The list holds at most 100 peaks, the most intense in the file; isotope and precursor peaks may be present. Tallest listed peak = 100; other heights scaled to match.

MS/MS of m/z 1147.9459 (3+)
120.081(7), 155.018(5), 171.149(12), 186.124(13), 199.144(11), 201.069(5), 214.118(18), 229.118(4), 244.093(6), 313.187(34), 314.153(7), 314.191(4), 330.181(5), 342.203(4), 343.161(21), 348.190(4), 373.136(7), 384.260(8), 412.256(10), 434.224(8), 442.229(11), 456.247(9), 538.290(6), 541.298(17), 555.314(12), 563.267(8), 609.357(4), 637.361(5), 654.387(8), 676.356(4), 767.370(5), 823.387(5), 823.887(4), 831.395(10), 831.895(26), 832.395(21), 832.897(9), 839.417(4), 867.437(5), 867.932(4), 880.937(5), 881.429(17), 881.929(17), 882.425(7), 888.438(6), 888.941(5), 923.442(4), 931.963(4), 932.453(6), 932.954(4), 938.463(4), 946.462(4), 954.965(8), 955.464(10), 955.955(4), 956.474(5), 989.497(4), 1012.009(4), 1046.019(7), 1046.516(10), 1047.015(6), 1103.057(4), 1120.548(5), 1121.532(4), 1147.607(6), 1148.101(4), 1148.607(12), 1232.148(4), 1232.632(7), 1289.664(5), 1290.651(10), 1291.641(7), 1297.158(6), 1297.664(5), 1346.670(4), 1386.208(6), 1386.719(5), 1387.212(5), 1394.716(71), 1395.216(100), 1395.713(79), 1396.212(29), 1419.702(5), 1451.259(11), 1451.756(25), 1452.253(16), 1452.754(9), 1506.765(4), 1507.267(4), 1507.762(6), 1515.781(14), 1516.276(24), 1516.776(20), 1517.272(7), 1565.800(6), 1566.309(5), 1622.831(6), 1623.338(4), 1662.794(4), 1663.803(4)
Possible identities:
#1 VVNVELPVEANLVWQLGRDLLNMYIETEGK	99%
PTMs: none | Theoretical neutral mass: 3440.8014 Da | Intensity explained: 59% | Backbone bonds with an ion: 10 of 29 | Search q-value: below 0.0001 | Source protein: Heat shock protein 105 kDa (Hsph1, Q61699) | Protein positions: 592-621 | Measured neutral mass: 3440.816 Da | Order taken from the database: P7-E9, A10-M23, T27-K30
Peak identities: y24^2 13C = 1395.216, y24^2 13C2 = 1395.713, y24^2 = 1394.716, b3 = 313.187, y24^2 13C3 = 1396.212, y25^2 13C = 1451.756, y26^2 13C = 1516.276, internal NVE = 343.161, y26^2 13C2 = 1516.776, b5 = 541.298, y25^2 13C2 = 1452.253, y26^2 = 1515.781, y2-18 = 186.124, a2 = 171.149, b2 = 199.144, y25^2 = 1451.259, internal VNVE = 442.229, b4 = 412.256, internal NVEL = 456.247, y25^2 13C3 = 1452.754, a4 = 384.260, y5 = 563.267, b6 = 654.387, y4 = 434.224, y26^2 13C3 = 1517.272, y26-18^2 13C2 = 1507.762, y15-18^2 = 867.437, b6-17 = 637.361, y6 = 676.356, y15-18^2 13C = 867.932, y26-18^2 13C = 1507.267, b3 13C = 314.191, internal VEL = 342.203, y21^2 = 1232.148, y7 = 839.417, y16-17^2 = 931.963, y26-18^2 = 1506.765

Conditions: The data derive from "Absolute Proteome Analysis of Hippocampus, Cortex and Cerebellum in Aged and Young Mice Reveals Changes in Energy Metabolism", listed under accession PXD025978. Taxonomy: Mus musculus. Sample conditions: strain: C57BL/10J; extract: SDS lysate, MED FASP LysC and trypsin digest. Cleavage enzyme: trypsin. How were the spectra acquired? On Q Exactive HF, using HCD.